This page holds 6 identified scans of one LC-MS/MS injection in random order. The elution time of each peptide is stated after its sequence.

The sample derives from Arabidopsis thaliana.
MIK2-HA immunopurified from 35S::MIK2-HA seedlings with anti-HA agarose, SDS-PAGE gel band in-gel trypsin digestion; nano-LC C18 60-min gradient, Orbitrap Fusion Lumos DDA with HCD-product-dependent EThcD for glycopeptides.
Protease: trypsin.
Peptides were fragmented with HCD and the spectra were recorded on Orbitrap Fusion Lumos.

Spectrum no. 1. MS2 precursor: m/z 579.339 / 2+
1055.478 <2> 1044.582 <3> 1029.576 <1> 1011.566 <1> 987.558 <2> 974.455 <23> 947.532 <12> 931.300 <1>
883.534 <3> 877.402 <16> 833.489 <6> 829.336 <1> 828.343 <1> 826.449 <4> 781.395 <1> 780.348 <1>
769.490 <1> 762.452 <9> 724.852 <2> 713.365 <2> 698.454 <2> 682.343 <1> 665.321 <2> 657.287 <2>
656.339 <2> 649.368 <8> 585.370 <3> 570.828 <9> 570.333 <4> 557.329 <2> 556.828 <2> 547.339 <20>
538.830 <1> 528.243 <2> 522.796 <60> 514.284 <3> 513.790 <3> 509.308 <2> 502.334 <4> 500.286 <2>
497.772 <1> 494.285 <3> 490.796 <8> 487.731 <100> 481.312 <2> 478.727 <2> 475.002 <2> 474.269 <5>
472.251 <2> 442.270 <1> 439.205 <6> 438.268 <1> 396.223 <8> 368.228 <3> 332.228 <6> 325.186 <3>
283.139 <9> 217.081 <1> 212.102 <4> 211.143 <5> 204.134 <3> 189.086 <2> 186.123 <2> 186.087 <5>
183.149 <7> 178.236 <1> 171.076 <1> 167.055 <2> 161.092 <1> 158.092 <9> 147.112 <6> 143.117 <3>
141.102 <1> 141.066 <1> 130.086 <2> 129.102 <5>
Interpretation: LPNAIM[Oxidation]AVK[Carbamidomethyl]K [good, 90%]
Matched peaks:
ion	m/z
y1	147.112
y2	332.228
y4	502.334
y5	649.368
y6	762.452
y7	833.489
y8	947.532
y8++	474.269
y9	1044.582
y9++	522.796
b2	211.143
b3	325.186
b4	396.223
b5	509.308
b6	656.339
b8	826.449
b9	1011.566
y1-H2O	129.102
y1-NH3	130.086
y5-CH4SO	585.370
y6-CH4SO	698.454
y7-CH4SO	769.490
y8-CH4SO	883.534
y8-CH4SO++	442.270
y9-CH4SO++	490.796
y9-NH3++	514.284
b9-NH3++	497.772
a2	183.149
a4	368.228
a5	481.312
precursor-CH4SO++	547.339
precursor-H2O++	570.333
precursor-NH3++	570.828
int PNA	283.139
RT (min): 22.1

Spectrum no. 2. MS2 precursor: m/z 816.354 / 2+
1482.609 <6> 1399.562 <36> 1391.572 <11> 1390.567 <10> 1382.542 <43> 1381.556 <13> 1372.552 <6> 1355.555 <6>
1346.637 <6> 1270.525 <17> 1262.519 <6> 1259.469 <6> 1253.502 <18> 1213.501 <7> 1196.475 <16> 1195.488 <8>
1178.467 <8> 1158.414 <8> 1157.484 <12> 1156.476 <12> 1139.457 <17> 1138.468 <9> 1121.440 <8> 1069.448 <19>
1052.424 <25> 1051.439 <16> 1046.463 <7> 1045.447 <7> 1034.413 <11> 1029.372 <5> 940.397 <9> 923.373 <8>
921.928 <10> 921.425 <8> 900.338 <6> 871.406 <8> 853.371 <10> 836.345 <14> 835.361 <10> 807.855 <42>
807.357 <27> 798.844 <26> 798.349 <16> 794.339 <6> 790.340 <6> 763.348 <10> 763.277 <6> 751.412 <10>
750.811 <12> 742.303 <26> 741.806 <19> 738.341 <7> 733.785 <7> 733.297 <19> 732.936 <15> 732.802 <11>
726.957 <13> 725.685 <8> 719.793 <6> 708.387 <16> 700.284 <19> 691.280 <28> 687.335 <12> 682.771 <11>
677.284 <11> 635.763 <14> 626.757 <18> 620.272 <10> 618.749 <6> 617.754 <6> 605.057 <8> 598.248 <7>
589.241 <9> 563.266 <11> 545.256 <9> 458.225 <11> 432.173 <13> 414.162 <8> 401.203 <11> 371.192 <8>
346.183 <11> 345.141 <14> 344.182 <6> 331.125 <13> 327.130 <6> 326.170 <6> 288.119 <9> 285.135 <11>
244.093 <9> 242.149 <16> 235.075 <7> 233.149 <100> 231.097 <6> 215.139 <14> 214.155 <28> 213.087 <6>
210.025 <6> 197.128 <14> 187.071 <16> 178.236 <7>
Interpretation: QIEEHTDSESGGETL [firm, 99%]
Matched peaks:
ion	m/z
y2	233.149
y6	563.266
y13	1390.567
b2	242.149
b3	371.192
b6	738.341
b7	853.371
b8	940.397
b9	1069.448
b10	1156.476
b11	1213.501
b12	1270.525
b12++	635.763
b13	1399.562
b13++	700.284
b14++	750.811
y2-H2O	215.139
y3-H2O	344.182
y4-H2O	401.203
y5-H2O	458.225
y6-H2O	545.256
y13-H2O	1372.552
b5-NH3	620.272
b7-H2O	835.361
b7-NH3	836.345
b8-NH3	923.373
b9-H2O	1051.439
b9-NH3	1052.424
b10-H2O	1138.468
b10-NH3	1139.457
b11-H2O	1195.488
b11-NH3	1196.475
b11-H2O++	598.248
b12-NH3	1253.502
b12-H2O++	626.757
b13-H2O	1381.556
b13-NH3	1382.542
b13-H2O++	691.280
b14-H2O	1482.609
b14-H2O++	741.806
b14-NH3++	742.303
a2	214.155
precursor-H2O++	807.357
int GE	187.071
int ET-H2O	213.087
int ET	231.097
int GGE	244.093
int GET	288.119
int ESGG	331.125
int GGET	345.141
precursor-H2O++ isotope	807.855
b10 isotope	1157.484
y13 isotope	1391.572
RT (min): 22.3

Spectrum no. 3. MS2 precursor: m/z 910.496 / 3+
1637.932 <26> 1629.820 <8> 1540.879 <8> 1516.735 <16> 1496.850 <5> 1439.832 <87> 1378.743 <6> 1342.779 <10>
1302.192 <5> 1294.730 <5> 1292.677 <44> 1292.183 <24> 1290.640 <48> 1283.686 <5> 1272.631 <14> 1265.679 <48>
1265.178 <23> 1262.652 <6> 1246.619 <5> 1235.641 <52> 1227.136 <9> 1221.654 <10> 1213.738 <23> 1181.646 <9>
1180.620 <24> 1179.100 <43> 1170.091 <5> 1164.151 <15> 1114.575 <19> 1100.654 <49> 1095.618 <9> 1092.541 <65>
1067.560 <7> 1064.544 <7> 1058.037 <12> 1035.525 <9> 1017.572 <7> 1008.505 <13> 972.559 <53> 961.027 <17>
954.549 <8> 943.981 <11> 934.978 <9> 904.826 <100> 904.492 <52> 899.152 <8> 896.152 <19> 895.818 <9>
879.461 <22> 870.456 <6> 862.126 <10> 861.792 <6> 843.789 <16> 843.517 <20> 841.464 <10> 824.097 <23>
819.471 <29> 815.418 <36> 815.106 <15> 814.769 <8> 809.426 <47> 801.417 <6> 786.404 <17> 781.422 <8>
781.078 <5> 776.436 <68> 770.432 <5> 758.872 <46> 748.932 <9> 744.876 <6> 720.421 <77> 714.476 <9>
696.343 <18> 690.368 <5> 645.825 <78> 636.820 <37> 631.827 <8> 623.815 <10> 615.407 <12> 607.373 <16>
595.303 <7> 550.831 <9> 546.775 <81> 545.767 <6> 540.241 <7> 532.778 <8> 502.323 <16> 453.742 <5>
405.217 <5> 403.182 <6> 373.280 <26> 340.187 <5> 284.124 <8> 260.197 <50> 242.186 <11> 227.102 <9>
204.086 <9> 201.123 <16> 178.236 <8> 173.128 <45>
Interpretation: SISDHRLPE[Carbamidomethyl]PTPEIKEEVLEILK [good, 90%]
Matched peaks:
ion	m/z
y2	260.197
y3	373.280
y4	502.323
y5	615.407
y6	714.476
y7	843.517
y8	972.559
y9	1100.654
y9++	550.831
y10	1213.738
y10++	607.373
y11	1342.779
y12	1439.832
y12++	720.421
y13	1540.879
y14	1637.932
y14++	819.471
y16++	961.027
y17++	1017.572
y18++	1095.618
y19++	1164.151
y20++	1221.654
y21++	1265.178
y21+++	843.789
b2	201.123
b4	403.182
b5	540.241
b6	696.343
b7	809.426
b7++	405.217
b8++	453.742
b9	1092.541
b9++	546.775
b10++	595.303
b11	1290.640
b11++	645.825
b13	1516.735
b13++	758.872
b14	1629.820
b14++	815.418
b15++	879.461
b16++	943.981
b17++	1008.505
b18++	1058.037
b19++	1114.575
b20++	1179.100
b21++	1235.641
b22++	1292.183
y2-H2O	242.186
y8-H2O	954.549
b11-H2O	1272.631
b11-H2O++	636.820
b15-H2O++	870.456
b16-H2O++	934.978
b20-H2O++	1170.091
b21-NH3++	1227.136
a2	173.128
a9	1064.544
a11	1262.652
precursor-H2O+++	904.492
precursor-NH3+++	904.826
int PE	227.102
int PE[Carbamidomethyl]	284.124
int PEI	340.187
y21++ isotope	1265.679
b22++ isotope	1292.677
RT (min): 54.0

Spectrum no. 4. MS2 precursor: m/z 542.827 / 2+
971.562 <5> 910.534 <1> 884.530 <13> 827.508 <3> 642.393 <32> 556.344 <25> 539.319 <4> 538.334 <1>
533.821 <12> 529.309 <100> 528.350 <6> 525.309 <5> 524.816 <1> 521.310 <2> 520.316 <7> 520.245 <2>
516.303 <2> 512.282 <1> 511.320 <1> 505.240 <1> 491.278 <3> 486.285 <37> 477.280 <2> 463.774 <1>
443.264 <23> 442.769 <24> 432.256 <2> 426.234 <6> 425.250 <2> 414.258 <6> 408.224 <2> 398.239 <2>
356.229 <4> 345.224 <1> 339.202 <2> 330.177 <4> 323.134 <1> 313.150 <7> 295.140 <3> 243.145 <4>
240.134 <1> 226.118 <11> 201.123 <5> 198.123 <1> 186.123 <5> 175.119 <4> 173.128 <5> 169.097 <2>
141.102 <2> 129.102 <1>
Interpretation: LSGK[Carbamidomethyl]IPSGIR [good, 90%]
Matched peaks:
ion	m/z
y1	175.119
y3	345.224
y4	432.256
y5	529.309
y6	642.393
y7	827.508
y7++	414.258
y8	884.530
y8++	442.769
y9	971.562
y9++	486.285
b2	201.123
b4	443.264
b5	556.344
b9	910.534
y5-NH3	512.282
y9-H2O++	477.280
b3-H2O	240.134
b4-H2O	425.250
b4-NH3	426.234
b5-H2O	538.334
b5-NH3	539.319
a2	173.128
a5	528.350
precursor-H2O++	533.821
int GK[Carbamidomethyl]	243.145
int SGK[Carbamidomethyl]	330.177
int GK[Carbamidomethyl]I	356.229
RT (min): 22.1

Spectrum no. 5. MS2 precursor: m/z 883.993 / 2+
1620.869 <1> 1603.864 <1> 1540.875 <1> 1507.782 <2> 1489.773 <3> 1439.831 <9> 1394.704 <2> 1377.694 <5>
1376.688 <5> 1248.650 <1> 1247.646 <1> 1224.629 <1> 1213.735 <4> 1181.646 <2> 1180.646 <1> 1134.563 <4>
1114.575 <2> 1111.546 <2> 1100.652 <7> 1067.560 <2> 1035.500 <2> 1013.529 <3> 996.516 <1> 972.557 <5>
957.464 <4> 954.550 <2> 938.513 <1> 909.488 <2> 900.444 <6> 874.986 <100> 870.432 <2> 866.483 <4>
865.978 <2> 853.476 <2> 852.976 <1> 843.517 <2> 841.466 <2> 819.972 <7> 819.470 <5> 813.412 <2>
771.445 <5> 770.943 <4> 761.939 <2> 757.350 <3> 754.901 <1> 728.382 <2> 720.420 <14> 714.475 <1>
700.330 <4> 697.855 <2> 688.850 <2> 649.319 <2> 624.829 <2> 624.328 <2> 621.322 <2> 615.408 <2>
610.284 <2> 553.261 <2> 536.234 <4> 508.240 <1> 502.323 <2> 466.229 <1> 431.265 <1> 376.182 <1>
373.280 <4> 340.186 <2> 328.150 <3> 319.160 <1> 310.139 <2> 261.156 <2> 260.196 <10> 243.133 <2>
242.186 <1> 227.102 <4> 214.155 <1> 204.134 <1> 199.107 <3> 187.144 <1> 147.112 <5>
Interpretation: EPTPEIKEEVLEILK [firm, 99%]
Matched peaks:
ion	m/z
y1	147.112
y2	260.196
y3	373.280
y4	502.323
y5	615.408
y6	714.475
y7	843.517
y8	972.557
y9	1100.652
y10	1213.735
y12	1439.831
y12++	720.420
y13	1540.875
y13++	770.943
y14++	819.470
b2	227.102
b3	328.150
b12	1394.704
b12++	697.855
b13	1507.782
b14	1620.869
y2-H2O	242.186
y8-H2O	954.550
y13-H2O++	761.939
b3-H2O	310.139
b5-H2O	536.234
b6-H2O	649.319
b9-H2O	1035.500
b10-H2O	1134.563
b11-H2O	1247.646
b11-H2O++	624.328
b12-H2O	1376.688
b12-H2O++	688.850
b13-H2O	1489.773
a2	199.107
precursor-H2O++	874.986
int EI	243.133
int PEI	340.186
b11-H2O++ isotope	624.829
y13++ isotope	771.445
y14++ isotope	819.972
b11-H2O isotope	1248.650
b12-H2O isotope	1377.694
RT (min): 55.4

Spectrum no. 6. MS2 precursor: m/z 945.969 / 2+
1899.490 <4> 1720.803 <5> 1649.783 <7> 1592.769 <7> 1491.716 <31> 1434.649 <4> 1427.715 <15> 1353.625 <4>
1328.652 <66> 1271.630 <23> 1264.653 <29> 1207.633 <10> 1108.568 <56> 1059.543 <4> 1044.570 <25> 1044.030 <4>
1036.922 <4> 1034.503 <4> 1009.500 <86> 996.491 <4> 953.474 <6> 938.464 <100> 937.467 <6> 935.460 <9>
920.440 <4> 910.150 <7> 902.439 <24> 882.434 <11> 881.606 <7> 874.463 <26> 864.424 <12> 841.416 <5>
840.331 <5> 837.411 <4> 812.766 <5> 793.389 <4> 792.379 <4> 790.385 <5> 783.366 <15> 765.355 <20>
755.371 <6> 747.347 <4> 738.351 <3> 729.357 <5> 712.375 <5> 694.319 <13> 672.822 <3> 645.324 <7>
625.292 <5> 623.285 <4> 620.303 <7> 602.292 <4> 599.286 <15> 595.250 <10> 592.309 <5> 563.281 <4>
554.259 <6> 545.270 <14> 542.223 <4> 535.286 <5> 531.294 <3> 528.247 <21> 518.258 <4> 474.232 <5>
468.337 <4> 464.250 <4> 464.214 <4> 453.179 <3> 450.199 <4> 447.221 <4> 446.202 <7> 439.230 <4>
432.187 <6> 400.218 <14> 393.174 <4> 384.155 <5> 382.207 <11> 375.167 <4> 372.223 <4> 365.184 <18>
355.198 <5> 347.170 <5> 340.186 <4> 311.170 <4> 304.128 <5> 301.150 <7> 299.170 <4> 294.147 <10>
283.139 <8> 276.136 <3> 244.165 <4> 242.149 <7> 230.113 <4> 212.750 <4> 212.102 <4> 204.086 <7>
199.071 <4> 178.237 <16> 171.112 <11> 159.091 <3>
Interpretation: AVAGTYGYVAPELAYAM[Oxidation]K [firm, 99%]
Matched peaks:
ion	m/z
y2	294.147
y3	365.184
y4	528.247
y5	599.286
y6	712.375
y7	841.416
y8	938.464
y9	1009.500
y10	1108.568
y11	1271.630
y12	1328.652
y13	1491.716
y14	1592.769
y15	1649.783
b2	171.112
b3	242.149
b4	299.170
b5	400.218
b6	563.281
b7	620.303
b8	783.366
b9	882.434
b10	953.474
y2-H2O	276.136
y4-CH4SO	464.250
y8-CH4SO	874.463
y10-CH4SO	1044.570
y11-CH4SO	1207.633
y12-CH4SO	1264.653
y13-CH4SO	1427.715
b5-H2O	382.207
b6-H2O	545.270
b7-H2O	602.292
b8-H2O	765.355
b9-H2O	864.424
b10-H2O	935.460
a5	372.223
a6	535.286
a7	592.309
a8	755.371
int AGT-H2O	212.102
int AGT	230.113
int PEL	340.186
int YGY	384.155
int AGTY	393.174
int AYAM[Oxidation]	453.179
int PELAYA	645.324
RT (min): 44.6